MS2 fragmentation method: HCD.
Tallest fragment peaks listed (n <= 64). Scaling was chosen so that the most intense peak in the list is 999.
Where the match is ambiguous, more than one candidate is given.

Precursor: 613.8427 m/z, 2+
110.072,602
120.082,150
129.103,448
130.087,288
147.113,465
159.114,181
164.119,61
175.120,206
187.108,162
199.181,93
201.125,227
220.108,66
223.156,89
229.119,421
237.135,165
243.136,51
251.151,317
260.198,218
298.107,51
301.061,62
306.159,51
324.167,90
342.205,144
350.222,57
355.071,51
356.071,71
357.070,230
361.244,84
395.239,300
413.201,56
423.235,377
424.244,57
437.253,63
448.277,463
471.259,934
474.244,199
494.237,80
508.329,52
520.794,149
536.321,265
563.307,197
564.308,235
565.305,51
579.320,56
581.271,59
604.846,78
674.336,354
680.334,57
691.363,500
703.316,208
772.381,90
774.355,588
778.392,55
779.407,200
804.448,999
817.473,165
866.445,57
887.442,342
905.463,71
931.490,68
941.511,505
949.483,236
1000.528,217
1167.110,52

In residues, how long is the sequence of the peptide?
Number of residues: 11.

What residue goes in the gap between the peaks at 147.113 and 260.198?
Here the gap is 113.085, a match for leucine or isoleucine (L/I) with its residue mass of 113.084.

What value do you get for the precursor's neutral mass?
The calculation (m/z − 1.00728) × 2 returns 1225.671 Da.

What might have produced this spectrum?
VSVHLQDSTLK, 99%

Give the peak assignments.
y7 = 804.448, y8++ = 471.259, Imm-H = 110.072, y8 = 941.511, y6 = 691.363, y1 = 147.113, y4 = 448.277, y1-H2O = 129.103, b4 = 423.235, y6-NH3 = 674.336, int(HL) = 251.151, a4 = 395.239, y1-NH3 = 130.087, b5 = 536.321, b9-H2O = 949.483, y10++ = 564.308, y2 = 260.198, b7 = 779.407, y5 = 563.307, a2 = 159.114, int(VH) = 237.135, b2 = 187.108, y9++ = 520.794, int(SVH) = 324.167, int(HL-CO) = 223.156, y3 = 361.244, int(HLQD) = 494.237, int(SVHL) = 437.253, int(VHL) = 350.222, b8 = 866.445, a5 = 508.329, int(SVH-H2O) = 306.159